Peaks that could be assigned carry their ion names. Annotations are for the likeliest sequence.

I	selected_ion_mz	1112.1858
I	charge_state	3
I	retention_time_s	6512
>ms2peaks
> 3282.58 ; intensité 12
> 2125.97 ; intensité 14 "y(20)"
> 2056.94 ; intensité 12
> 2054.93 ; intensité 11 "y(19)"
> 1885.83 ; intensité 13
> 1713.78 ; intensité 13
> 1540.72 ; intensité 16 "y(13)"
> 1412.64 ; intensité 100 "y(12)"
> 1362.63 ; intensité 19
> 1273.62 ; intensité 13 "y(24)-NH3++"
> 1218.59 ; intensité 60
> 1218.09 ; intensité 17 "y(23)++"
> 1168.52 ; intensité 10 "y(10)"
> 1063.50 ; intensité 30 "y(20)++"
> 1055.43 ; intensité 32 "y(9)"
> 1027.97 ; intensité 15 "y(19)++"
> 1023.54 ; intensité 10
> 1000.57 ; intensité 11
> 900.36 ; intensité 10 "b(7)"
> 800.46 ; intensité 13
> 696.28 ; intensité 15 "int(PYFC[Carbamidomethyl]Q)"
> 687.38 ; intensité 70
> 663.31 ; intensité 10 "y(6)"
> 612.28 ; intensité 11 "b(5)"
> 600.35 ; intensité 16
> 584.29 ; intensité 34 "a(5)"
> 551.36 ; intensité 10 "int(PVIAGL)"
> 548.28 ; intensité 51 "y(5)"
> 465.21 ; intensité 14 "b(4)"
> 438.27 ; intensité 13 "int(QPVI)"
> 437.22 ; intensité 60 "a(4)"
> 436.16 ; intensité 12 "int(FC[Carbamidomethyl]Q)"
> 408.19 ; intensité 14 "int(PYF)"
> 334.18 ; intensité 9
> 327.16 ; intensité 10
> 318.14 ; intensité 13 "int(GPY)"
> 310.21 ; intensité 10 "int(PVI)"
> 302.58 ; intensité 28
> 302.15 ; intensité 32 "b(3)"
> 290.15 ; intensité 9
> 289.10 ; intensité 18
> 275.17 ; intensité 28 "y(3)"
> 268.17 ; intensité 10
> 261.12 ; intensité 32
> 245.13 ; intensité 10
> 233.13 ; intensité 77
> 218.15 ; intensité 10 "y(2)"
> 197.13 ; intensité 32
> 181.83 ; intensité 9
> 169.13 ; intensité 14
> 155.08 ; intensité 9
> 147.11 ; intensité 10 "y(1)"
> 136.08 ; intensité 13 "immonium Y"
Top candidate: FGPYFC[Carbamidomethyl]QPVIAGLGDGDKPFIC[Carbamidomethyl]TMDC[Carbamidomethyl]IGAK
Assignment confidence: 98%
Mods: carbamidomethylation on C6, carbamidomethylation on C22 and carbamidomethylation on C26
Molecular formula: C149H224N36O43S4
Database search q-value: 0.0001
From protein: Proteasome subunit beta (KK1_032795, A0A151RT01)
Position in protein: 100-129
Neutral mass: 3333.536 Da
Stretches of unproven order: F1-P3, C6-Q7, P8-I10, G12-D17, P19-F20, C22-M24, C26-I27

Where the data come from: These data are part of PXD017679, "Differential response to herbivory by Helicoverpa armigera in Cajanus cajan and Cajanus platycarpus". The sample derives from Cajanus cajan. Sample details: material: leaf. Peptides were produced with trypsin as the protease. Which instrument? Q Exactive HF.